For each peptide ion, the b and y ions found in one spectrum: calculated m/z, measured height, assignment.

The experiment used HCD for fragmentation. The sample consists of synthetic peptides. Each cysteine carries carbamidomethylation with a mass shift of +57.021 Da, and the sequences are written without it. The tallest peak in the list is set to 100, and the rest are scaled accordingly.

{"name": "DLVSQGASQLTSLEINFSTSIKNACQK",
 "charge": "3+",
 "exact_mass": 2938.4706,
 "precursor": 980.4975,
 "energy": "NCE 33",
 "peaks": {"147.113": [10, "y1"], "229.118": [100, "b2"], "275.171": [7, "y2"], "328.187": [29, "b3"], "415.219": [6, "b4"], "435.202": [15, "y3"], "506.239": [13, "y4"], "525.274": [7, "y9 2+"], "600.299": [5, "b6"], "620.282": [32, "y5"], "671.336": [4, "b7"], "699.346": [8, "y12 2+"], "748.377": [33, "y6"], "755.888": [4, "y13 2+"], "820.409": [9, "y14 2+"], "861.461": [13, "y7"], "920.467": [8, "y16 2+"], "948.493": [20, "y8"], "970.991": [18, "y17 2+"], "1027.533": [11, "y18 2+"], "1049.541": [14, "y9"], "1136.573": [32, "y10"], "1170.597": [5, "y21 2+"], "1199.108": [9, "y22 2+"], "1283.641": [19, "y11"], "1306.653": [7, "y24 2+"], "1397.684": [33, "y12"], "1510.768": [17, "y13"], "1639.811": [13, "y14"]}}

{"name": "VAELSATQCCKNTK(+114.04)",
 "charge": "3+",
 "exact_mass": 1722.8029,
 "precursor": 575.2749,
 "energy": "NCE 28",
 "peaks": {"171.113": [75, "b2"], "261.156": [45, "y1"], "300.155": [23, "b3"], "362.203": [21, "y2"], "577.258": [51, "y8 2+"], "612.777": [26, "y9 2+"], "656.293": [83, "y10 2+"], "712.835": [65, "y11 2+"], "764.372": [47, "y5"], "777.356": [100, "y12 2+"], "812.875": [68, "y13 2+"], "924.403": [51, "y6"], "1052.461": [15, "y7"], "1153.509": [31, "y8"]}}

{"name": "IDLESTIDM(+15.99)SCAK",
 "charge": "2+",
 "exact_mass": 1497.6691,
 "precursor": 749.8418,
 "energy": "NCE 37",
 "peaks": {"147.113": [10, "y1"], "218.150": [12, "y2"], "229.118": [100, "b2"], "342.202": [23, "b3"], "378.181": [28, "y3"], "465.213": [35, "y4"], "471.245": [3, "b4"], "612.248": [26, "y5"], "659.325": [2, "b6"], "727.275": [39, "y6"], "840.359": [19, "y7"], "941.407": [14, "y8"], "1028.439": [39, "y9"], "1157.481": [14, "y10"], "1270.565": [3, "y11"]}}

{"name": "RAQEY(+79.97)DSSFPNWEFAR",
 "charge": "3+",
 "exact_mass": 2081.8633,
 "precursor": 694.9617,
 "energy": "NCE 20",
 "peaks": {"175.119": [1, "y1"], "393.224": [2, "y3"], "422.155": [5, "b6 2+"], "460.225": [100, "y7 2+"], "465.671": [2, "b7 2+"], "522.267": [8, "y4"], "533.759": [18, "y8 2+"], "582.721": [2, "b9 2+"], "708.346": [6, "y5"], "781.309": [5, "b12 2+"], "822.389": [5, "y6"], "843.303": [5, "b6"], "845.830": [2, "b13 2+"], "919.442": [70, "y7"], "930.335": [2, "b7"], "1017.367": [20, "b8"], "1066.510": [2, "y8"], "1164.436": [36, "b9"]}}

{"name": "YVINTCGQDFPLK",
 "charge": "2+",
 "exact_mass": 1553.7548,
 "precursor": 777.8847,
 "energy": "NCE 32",
 "peaks": {"147.113": [18, "y1"], "260.197": [11, "y2"], "263.139": [100, "b2"], "357.250": [56, "y3"], "376.223": [7, "b3"], "482.731": [2, "y8 2+"], "490.266": [3, "b4"], "504.318": [38, "y4"], "533.255": [2, "y9 2+"], "591.314": [2, "b5"], "619.345": [11, "y5"], "747.404": [4, "y6"], "804.425": [26, "y7"], "964.456": [24, "y8"], "1051.451": [1, "b9"], "1065.503": [30, "y9"], "1179.546": [40, "y10"], "1292.630": [26, "y11"], "1295.573": [2, "b11"]}}

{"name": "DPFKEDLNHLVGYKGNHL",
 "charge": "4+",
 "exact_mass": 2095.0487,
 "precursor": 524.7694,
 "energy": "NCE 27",
 "peaks": {"132.102": [67, "y1"], "213.087": [33, "b2"], "360.155": [11, "b3"], "379.877": [22, "y10 3+"], "417.891": [22, "y11 3+"], "440.225": [67, "y4"], "444.240": [22, "y8 2+"], "455.586": [56, "y12 3+"], "500.782": [44, "y9 2+"], "536.943": [22, "y14 3+"], "548.757": [33, "b9 2+"], "569.312": [67, "y10 2+"], "579.641": [78, "y15 3+"], "605.299": [22, "b10 2+"], "617.293": [44, "b5"], "626.333": [33, "y11 2+"], "628.664": [100, "y16 3+"], "654.833": [22, "b11 2+"], "655.659": [67, "b17 3+"], "661.015": [22, "y17 3+"], "683.344": [33, "b12 2+"], "732.320": [22, "b6"], "740.389": [11, "y13 2+"], "764.875": [11, "b13 2+"], "804.910": [22, "y14 2+"], "845.404": [11, "b7"], "887.473": [11, "y8"], "959.447": [11, "b8"]}}

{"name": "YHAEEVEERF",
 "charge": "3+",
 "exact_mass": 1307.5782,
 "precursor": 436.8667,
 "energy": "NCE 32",
 "peaks": {"166.086": [13, "y1"], "251.108": [4, "b4 2+"], "301.130": [65, "b2"], "322.187": [16, "y2"], "372.167": [27, "b3"], "451.230": [52, "y3"], "501.209": [28, "b4"], "580.273": [100, "y4"], "630.252": [45, "b5"], "679.341": [11, "y5"], "729.320": [5, "b6"]}}

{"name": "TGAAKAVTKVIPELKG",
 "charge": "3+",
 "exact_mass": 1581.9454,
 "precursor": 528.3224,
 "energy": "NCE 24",
 "peaks": {"317.218": [50, "y3"], "464.285": [50, "b10 2+"], "520.827": [100, "b11 2+"], "543.314": [100, "y5"], "633.874": [75, "b13 2+"], "656.398": [25, "y6"], "690.417": [50, "b14 2+"]}}

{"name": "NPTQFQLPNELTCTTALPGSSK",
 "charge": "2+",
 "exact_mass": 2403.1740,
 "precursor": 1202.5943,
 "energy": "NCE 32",
 "peaks": {"147.113": [2, "y1"], "212.103": [14, "b2"], "234.145": [4, "y2"], "313.151": [5, "b3"], "321.177": [3, "y3"], "378.198": [5, "y4"], "441.209": [10, "b4"], "475.251": [100, "y5"], "588.278": [5, "b5"], "618.319": [3, "y12 2+"], "659.372": [6, "y7"], "716.336": [16, "b6"], "760.420": [6, "y8"], "788.388": [3, "y15 2+"], "829.420": [16, "b7"], "861.468": [5, "y9"], "1021.498": [5, "y10"], "1122.546": [8, "y11"], "1235.630": [3, "y12"], "1364.673": [2, "y13"], "1478.716": [2, "y14"], "1575.768": [30, "y15"], "1688.852": [6, "y16"], "1816.911": [2, "y17"]}}

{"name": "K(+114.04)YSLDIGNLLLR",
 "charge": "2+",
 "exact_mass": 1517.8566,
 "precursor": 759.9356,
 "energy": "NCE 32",
 "peaks": {"175.119": [8, "y1"], "288.203": [4, "y2"], "401.287": [5, "y3"], "406.208": [17, "b2"], "493.241": [12, "b3"], "514.371": [3, "y4"], "606.325": [4, "b4"], "628.414": [3, "y5"], "685.436": [24, "y6"], "721.352": [4, "b5"], "798.520": [28, "y7"], "834.436": [3, "b6"], "913.547": [33, "y8"], "1026.631": [23, "y9"], "1113.663": [100, "y10"], "1276.726": [24, "y11"]}}

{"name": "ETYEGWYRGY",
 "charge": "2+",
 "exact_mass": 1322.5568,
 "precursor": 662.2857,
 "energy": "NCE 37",
 "peaks": {"182.081": [5, "y1"], "231.098": [12, "b2"], "239.103": [3, "y2"], "394.161": [2, "b3"], "395.204": [25, "y3"], "558.267": [44, "y4"], "744.346": [19, "y5"], "801.368": [100, "y6"], "930.410": [46, "y7"], "1093.474": [23, "y8"], "1194.521": [2, "y9"]}}

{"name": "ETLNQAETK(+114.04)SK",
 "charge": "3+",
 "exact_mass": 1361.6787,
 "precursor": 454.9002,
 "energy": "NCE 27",
 "peaks": {"147.113": [6, "y1"], "231.098": [6, "b2"], "234.145": [35, "y2"], "289.169": [10, "y4 2+"], "353.690": [2, "y5 2+"], "389.209": [8, "y6 2+"], "453.238": [10, "y7 2+"], "458.225": [12, "b4"], "476.283": [31, "y3"], "510.259": [22, "y8 2+"], "566.801": [11, "y9 2+"], "577.330": [100, "y4"], "586.283": [24, "b5"], "617.325": [2, "y10 2+"], "657.320": [8, "b6"], "706.373": [83, "y5"], "777.410": [42, "y6"], "786.363": [1, "b7"], "905.469": [6, "y7"], "1019.512": [2, "y8"]}}